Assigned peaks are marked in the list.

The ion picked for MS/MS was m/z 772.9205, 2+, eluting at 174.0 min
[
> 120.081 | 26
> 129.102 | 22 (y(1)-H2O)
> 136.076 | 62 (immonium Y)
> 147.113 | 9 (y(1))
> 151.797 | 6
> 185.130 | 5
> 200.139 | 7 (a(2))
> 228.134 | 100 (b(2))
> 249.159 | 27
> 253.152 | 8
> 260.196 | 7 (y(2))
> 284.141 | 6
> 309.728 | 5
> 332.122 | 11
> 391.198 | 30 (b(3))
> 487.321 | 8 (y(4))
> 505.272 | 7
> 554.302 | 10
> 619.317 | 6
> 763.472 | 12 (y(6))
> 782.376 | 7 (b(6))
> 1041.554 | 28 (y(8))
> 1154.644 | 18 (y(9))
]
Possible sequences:
1. [+43.0058]-ALYLDYYLNLLK (prob. 0.85)
Mods: carbamylation on the N-terminus; Monoisotopic mass: 1543.8286 Da; Intensity explained: 73%; From protein: FZ domain-containing protein (NEMVEDRAFT_v1g243916, A7SA89); Residues the ladder does not order: A1-L2, D5-Y6, Y7-L8, N9-L10

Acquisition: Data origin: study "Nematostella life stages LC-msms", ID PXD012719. The biological material was derived from Nematostella vectensis. Digestion enzyme: trypsin. Setup: Q Exactive, HCD.